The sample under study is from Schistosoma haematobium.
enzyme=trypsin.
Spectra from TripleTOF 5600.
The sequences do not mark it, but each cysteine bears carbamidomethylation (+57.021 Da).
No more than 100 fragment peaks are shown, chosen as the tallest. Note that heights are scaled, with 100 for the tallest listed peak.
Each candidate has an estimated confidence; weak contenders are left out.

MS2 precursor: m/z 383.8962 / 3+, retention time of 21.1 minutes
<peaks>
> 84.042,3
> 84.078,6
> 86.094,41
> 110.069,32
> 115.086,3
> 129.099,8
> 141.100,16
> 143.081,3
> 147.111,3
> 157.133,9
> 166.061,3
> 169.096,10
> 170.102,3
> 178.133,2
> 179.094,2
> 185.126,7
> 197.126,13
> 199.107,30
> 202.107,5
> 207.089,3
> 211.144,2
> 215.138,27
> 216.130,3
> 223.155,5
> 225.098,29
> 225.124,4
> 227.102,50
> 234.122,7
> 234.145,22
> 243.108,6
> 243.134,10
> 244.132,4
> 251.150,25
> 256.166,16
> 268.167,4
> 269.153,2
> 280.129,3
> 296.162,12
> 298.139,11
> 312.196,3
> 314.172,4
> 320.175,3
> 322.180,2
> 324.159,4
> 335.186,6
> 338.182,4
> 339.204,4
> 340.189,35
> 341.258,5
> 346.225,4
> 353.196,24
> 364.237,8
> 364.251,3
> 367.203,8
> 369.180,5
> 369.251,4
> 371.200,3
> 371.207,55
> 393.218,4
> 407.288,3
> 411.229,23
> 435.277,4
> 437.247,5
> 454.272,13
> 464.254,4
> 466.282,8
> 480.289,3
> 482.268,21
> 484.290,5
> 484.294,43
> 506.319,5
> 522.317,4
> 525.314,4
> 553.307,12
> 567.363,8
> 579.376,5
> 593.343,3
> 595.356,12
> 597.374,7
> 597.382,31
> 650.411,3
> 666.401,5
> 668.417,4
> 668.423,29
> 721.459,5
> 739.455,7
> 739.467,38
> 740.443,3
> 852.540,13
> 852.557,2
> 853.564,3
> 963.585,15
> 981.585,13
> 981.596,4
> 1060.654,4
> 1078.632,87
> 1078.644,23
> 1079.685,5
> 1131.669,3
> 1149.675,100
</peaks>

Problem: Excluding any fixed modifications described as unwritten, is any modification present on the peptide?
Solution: No, nothing to report.

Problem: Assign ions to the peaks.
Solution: 147.111 -> y1 +K; 234.145 -> y2 +S; 371.207 -> y3 +H; 484.290 -> y4 +I; 597.374 -> y5 +L; 668.417 -> y6 +A; 739.455 -> y7 +A; 852.540 -> y8 +L; 981.585 -> y9 +E; 1078.632 -> y10 +P; 169.096 -> b2 +AP; 298.139 -> b3 +E; 411.229 -> b4 +L; 482.268 -> b5 +A; 553.307 -> b6 +A; 666.401 -> b7 +L; 216.130 -> y2-H2O; 353.196 -> y3-H2O; 466.282 -> y4-H2O; 579.376 -> y5-H2O; 650.411 -> y6-H2O; 721.459 -> y7-H2O; 963.585 -> y9-H2O; 1060.654 -> y10-H2O; 280.129 -> b3-H2O; 393.218 -> b4-H2O; 464.254 -> b5-H2O; 141.100 -> a2; 454.272 -> a5; 525.314 -> a6; 1149.675 -> parent; 256.166 -> internal-LAA; 296.162 -> internal-ELA-H2O; 314.172 -> internal-ELA; 320.175 -> internal-IHS-H2O; 322.180 -> internal-PEL-H2O; 338.182 -> internal-IHS; 340.189 -> internal-PEL; 364.237 -> internal-LIH; 369.251 -> internal-LAAL; 435.277 -> internal-ALIH; 595.356 -> internal-PELAAL; 86.094 -> imm. L/I; 110.069 -> imm. H; 170.102 -> b2 isotope

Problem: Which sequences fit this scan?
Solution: APELAALIHSK (confidence 99%)

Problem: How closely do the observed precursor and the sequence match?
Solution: m/z (calc) = 383.8924; error = +9.9 ppm.